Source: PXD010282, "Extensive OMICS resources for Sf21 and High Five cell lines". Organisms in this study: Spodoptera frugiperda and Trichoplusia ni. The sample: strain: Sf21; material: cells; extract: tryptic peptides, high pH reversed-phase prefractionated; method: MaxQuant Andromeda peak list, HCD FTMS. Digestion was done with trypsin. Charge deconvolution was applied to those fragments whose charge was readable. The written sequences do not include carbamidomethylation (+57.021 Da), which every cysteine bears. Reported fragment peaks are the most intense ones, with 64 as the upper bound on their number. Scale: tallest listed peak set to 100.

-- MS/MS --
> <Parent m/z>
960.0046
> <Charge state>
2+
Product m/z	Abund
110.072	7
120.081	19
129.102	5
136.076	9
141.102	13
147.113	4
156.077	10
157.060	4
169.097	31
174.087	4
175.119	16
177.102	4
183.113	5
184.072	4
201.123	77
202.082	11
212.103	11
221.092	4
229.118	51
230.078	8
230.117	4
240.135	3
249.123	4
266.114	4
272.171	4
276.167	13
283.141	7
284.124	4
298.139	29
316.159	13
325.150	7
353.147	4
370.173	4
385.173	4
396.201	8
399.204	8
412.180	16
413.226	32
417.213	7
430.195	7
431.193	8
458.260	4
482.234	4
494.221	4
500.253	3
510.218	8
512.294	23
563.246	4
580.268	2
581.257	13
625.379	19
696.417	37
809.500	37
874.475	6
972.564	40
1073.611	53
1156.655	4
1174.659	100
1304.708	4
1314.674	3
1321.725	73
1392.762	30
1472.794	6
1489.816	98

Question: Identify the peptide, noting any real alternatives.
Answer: DLSNPAFTTYLALVHTR 0.99

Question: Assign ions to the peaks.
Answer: 175.119 [y(1)], 276.167 [y(2)], 413.226 [y(3)], 512.294 [y(4)], 625.379 [y(5)], 696.417 [y(6)], 809.500 [y(7)], 972.564 [y(8)], 1073.611 [y(9)], 1174.659 [y(10)], 1321.725 [y(11)], 1392.762 [y(12)], 1489.816 [y(13)], 229.118 [b(2)], 430.195 [b(4)], 396.201 [y(3)-NH3], 1156.655 [y(10)-H2O], 1304.708 [y(11)-NH3], 1472.794 [y(13)-NH3], 298.139 [b(3)-H2O], 412.180 [b(4)-H2O], 510.218 [b(5)-NH3], 580.268 [b(6)-H2O], 581.257 [b(6)-NH3], 201.123 [a(2)], 141.102 [PA-CO internal], 169.097 [PA internal], 174.087 [SN-CO internal], 184.072 [SN-H2O internal], 202.082 [SN internal], 212.103 [NP internal], 249.123 [FT internal], 283.141 [NPA internal], 370.173 [SNPA internal], 417.213 [PAFT internal], 110.072 [Imm-H], 120.081 [Imm-F], 136.076 [Imm-Y]

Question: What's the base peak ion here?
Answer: m/z: 1174.659 | Ion: y(10) | Description: the last 10 residues (TTYLALVHTR), charge 1+

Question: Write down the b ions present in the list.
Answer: b2 and b4.